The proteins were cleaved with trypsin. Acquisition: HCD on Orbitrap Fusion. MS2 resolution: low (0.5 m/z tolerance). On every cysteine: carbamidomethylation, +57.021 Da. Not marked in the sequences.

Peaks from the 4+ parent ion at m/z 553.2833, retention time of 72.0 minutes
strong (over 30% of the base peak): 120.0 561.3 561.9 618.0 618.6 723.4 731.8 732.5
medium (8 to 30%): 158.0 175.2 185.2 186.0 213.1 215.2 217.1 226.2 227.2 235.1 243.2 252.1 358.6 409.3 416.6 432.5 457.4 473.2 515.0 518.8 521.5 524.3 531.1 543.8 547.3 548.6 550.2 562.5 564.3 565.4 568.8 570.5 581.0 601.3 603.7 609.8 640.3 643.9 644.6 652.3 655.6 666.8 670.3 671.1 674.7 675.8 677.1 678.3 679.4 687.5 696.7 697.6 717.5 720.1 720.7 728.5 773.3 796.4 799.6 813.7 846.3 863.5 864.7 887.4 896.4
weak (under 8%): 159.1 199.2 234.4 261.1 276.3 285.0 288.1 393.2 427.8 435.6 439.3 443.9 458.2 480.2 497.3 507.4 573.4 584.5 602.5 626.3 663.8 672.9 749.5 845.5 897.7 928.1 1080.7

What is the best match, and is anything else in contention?
NAPHTVQDLIGAWERPYSR
Assignment confidence: 99%
Other contenders: none

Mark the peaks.
y1+ (175.2), y5+ (678.3), y7++ (497.3), y9++ (561.3), y10++ (618.0), y11++ (674.7), y12++ (731.8), y15++ (896.4), b5++ (261.1), b8+ (863.5), a2+ or y1-NH3+ (158.0)

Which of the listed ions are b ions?
b5 and b8.